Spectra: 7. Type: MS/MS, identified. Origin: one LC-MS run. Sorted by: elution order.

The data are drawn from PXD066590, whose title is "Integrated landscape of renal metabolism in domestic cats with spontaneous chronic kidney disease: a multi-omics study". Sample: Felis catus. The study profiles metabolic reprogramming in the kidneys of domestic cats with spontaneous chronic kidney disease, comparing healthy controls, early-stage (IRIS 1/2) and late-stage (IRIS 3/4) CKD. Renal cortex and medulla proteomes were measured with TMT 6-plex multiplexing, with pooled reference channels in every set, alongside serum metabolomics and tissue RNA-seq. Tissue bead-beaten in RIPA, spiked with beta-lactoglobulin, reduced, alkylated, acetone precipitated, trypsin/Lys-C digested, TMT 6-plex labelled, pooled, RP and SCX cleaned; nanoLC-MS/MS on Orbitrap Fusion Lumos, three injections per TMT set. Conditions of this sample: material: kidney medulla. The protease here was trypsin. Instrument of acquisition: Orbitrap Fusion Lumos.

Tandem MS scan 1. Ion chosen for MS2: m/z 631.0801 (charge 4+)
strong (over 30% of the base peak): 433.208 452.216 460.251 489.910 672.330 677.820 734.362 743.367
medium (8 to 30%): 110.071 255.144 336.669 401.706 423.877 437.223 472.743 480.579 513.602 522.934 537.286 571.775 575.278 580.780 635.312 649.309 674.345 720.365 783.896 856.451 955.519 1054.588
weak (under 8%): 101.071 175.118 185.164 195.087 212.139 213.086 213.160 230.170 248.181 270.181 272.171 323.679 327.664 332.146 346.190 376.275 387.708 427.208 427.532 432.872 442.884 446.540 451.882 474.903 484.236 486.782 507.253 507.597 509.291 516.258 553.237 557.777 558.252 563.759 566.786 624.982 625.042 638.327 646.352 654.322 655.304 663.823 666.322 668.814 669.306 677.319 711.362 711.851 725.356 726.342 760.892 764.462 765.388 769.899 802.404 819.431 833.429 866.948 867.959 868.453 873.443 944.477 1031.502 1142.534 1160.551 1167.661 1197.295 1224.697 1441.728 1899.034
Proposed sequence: [TMT6plex]-SGYHQAASEHGLVVIAPDTSPR (99%)
Share of listed intensity explained: 82%; Organism: Felis catus
Matched peaks:
101.071	Q immonium
110.071	H immonium
175.118	y1
185.164	LV-28 internal
195.087	HG internal
213.086	PD internal
213.160	LV internal
230.170	whole tag
255.144	y2-17
270.181	GLV internal
272.171	y2
327.664	y6-18^2+
336.669	y6^2+
401.706	b5^2+
433.208	b10^3+
437.223	b6^2+
452.216	b11^3+
460.251	y4
472.743	b7^2+
489.910	b12^3+
507.253	b8-18^2+
509.291	a3
516.258	b8^2+
522.934	b13^3+
537.286	b3
558.252	y5-17
571.775	b9-18^2+
575.278	y5
580.780	b9^2+
646.352	a4
649.309	b10^2+
654.322	y6-18
655.304	y6-17
668.814	b11-18^2+
669.306	b11-17^2+
672.330	y6
674.345	b4
677.820	b11^2+
725.356	y7-18
726.342	y7-17
734.362	b12^2+
743.367	y7
783.896	b13^2+
802.404	b5
833.429	b14^2+
856.451	y8
873.443	b6
944.477	b7
955.519	y9
1031.502	b8
1054.588	y10
1142.534	b9-18
1160.551	b9
1167.661	y11
1224.697	y12

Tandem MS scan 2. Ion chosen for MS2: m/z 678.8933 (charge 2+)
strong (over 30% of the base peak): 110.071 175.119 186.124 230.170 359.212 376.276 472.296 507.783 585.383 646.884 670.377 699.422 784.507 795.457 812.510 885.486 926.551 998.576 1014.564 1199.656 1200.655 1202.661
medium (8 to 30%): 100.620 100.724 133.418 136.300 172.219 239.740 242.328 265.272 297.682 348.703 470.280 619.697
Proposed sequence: [TMT6plex]-EILNINQQR (99%)
Share of listed intensity explained: 39%; Organism: Felis catus
Matched peaks:
175.119	y1
230.170	whole tag
359.212	b1
472.296	b2
585.383	b3
670.377	parent-17^2+
699.422	b4
812.510	b5
885.486	y7
926.551	b6
998.576	y8

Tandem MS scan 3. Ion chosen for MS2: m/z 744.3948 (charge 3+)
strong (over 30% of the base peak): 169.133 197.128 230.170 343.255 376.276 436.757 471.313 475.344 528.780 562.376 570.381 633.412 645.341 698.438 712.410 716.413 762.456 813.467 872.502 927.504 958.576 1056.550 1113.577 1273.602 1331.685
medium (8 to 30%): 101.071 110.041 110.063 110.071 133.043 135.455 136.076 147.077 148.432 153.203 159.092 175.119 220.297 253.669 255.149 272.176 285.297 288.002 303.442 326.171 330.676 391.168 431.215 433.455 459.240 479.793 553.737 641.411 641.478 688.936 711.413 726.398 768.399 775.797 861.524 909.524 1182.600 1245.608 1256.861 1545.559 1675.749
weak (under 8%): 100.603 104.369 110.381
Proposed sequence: [TMT6plex]-IQVQDNEGC[Carbamidomethyl]PVEASVK[TMT6plex] (99%)
Share of listed intensity explained: 55%; Organism: Felis catus
Matched peaks:
101.071	Q immonium
133.043	C(cam) immonium
169.133	PV-28 internal
197.128	PV internal
230.170	whole tag
326.171	PVE internal
343.255	b1
376.276	y1
471.313	b2
475.344	y2
479.793	y7^2+
562.376	y3
570.381	b3
633.412	y4
698.438	b4
762.456	y5
813.467	b5
861.524	y6
927.504	b6
958.576	y7
1056.550	b7
1113.577	b8
1245.608	a9
1273.602	b9

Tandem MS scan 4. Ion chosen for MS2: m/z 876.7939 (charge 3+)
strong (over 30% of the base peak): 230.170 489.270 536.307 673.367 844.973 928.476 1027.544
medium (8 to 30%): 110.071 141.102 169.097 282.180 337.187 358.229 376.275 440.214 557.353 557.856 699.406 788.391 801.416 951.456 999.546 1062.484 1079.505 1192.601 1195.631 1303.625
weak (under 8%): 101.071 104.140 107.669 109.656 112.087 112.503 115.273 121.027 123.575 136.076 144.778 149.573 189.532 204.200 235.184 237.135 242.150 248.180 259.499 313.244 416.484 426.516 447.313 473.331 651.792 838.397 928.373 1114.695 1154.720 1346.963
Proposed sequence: [TMT6plex]-QMPIGGDVPALQLQYDHC[Carbamidomethyl]K[TMT6plex] (99%)
Share of listed intensity explained: 75%; Organism: Felis catus
Matched peaks:
101.071	Q immonium
110.071	H immonium
136.076	Y immonium
141.102	PA-28 internal
169.097	PA internal
230.170	whole tag
242.150	LQ internal
282.180	PAL internal
337.187	y3^2+
358.229	b1
376.275	y1
440.214	PIGGD internal
489.270	b2
536.307	y2
673.367	y3
699.406	b4
788.391	y4
801.416	y11^2+
928.476	b7
951.456	y5
999.546	a8
1027.544	b8
1062.484	y6-17
1079.505	y6
1192.601	y7
1195.631	b10
1303.625	y8-17

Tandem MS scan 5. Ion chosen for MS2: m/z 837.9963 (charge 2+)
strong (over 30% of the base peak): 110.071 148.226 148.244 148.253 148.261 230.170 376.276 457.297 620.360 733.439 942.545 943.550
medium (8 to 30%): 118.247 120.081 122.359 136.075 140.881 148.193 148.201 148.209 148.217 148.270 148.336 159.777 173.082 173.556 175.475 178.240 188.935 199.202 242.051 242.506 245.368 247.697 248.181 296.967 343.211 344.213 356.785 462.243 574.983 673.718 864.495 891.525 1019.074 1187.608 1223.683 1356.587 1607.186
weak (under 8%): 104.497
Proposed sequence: [TMT6plex]-NLYLPGLSPDK[TMT6plex] (98%)
Share of listed intensity explained: 33%; Organism: Felis catus
Matched peaks:
136.075	Y immonium
230.170	whole tag
344.213	b1
376.276	y1
457.297	b2
620.360	b3
733.439	b4
942.545	y7

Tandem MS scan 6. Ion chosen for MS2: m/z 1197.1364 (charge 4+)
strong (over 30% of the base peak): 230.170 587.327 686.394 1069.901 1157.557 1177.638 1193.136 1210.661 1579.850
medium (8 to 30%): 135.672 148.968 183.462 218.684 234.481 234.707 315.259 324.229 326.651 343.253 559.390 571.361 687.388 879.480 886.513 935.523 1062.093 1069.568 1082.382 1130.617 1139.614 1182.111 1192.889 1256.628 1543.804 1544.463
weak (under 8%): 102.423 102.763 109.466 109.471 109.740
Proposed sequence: [TMT6plex]-ILDDLSPRDQFNLISFSGDATQWK[TMT6plex]PLLVPASAEDVNQAR (90%)
Share of listed intensity explained: 67%; Organism: Felis catus
Matched peaks:
230.170	whole tag
315.259	a1
324.229	PLL internal
343.253	b1
571.361	b3
587.327	y5
686.394	b4
886.513	b6
935.523	b14^2+
1062.093	y17^2+
1069.568	b24^3+
1069.901	b24^3+ isotope
1139.614	b26^3+
1157.557	y11
1182.111	b19^2+
1192.889	parent-17^4+
1193.136	parent-17^4+ isotope
1256.628	y12
1579.850	y15

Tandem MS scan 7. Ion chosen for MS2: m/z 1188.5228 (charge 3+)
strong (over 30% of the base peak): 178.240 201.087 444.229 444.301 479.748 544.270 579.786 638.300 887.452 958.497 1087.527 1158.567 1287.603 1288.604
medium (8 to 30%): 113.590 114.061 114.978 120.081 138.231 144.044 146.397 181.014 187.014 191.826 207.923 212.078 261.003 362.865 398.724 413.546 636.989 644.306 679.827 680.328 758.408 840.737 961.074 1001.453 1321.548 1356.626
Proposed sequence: [TMT6plex]-LTPGC[Carbamidomethyl]EAEAEAEAMC[Carbamidomethyl]FFVQQFTDM[Oxidation]EHNR (85%); or anything else (15%)
Share of listed intensity explained: 41%; Organism: Felis catus
Matched peaks:
120.081	F immonium
444.301	b2
638.300	y5-64
758.408	b5
887.452	b6
958.497	b7
1087.527	b8
1158.567	b9
1287.603	b10
1288.604	b10 isotope
1321.548	y10
1356.626	y11-64